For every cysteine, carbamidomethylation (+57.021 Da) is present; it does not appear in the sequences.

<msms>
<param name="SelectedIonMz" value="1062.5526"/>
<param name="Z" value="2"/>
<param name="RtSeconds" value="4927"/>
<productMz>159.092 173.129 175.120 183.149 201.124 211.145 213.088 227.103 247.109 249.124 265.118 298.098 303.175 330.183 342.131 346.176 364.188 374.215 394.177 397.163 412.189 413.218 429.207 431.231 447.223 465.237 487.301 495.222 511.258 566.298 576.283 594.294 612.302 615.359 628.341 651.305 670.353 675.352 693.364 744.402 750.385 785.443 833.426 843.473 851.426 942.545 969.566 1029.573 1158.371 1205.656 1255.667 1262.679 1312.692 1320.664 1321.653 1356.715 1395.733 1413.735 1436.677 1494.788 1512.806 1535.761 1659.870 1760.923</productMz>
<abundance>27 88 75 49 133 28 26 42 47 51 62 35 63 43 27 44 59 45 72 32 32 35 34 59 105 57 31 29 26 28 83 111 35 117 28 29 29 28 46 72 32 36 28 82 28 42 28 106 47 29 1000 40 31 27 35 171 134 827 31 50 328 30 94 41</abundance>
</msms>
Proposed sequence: TVYTFVGTPESVVEGALAGAR
Match confidence: very high
PTMs: none; Calculated monoisotopic mass: 2123.0899 Da; Precursor error: +0.4 ppm; Bond coverage: 16 of 20; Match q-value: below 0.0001; Protein match: Formimidoyltransferase-cyclodeaminase (DPMN_065497, A0A9D3YTN5); Location: 47-67; Observed mass: 2123.091 Da; Residues the ladder does not order: T1-V2, P9-E10, G15-A16, G19-A20
Fragment ions: 173.13 = a2 | 175.12 = y1 | 201.12 = b2 | 227.10 = int PE | 247.11 = int YT-H2O | 249.12 = int TF | 265.12 = int YT | 303.18 = y3 | 346.18 = b3-H2O | 364.19 = b3 | 374.22 = y4 | 394.18 = int YTF-H2O | 412.19 = int YTF | 447.22 = b4-H2O | 465.24 = b4 | 487.30 = y5 | 511.26 = int VYTF | 594.29 = b5-H2O | 612.30 = b5 | 615.36 = y7 | 628.34 = y13^2 | 670.35 = y14-NH3^2 | 693.36 = b6-H2O | 744.40 = y8 | 750.39 = b7-H2O | 843.47 = y9 | 851.43 = b8-H2O | 942.55 = y10 | 1029.57 = y11 | 1255.67 = y13 | 1356.72 = y14 | 1395.73 = y15-H2O | 1413.74 = y15 | 1494.79 = y16-H2O | 1512.81 = y16 | 1659.87 = y17 | 1760.92 = y18

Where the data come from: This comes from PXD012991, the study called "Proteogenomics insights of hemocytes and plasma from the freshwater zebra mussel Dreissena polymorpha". The sample was sourced from Dreissena polymorpha. The digest was prepared with trypsin. The peptides were measured on Q Exactive.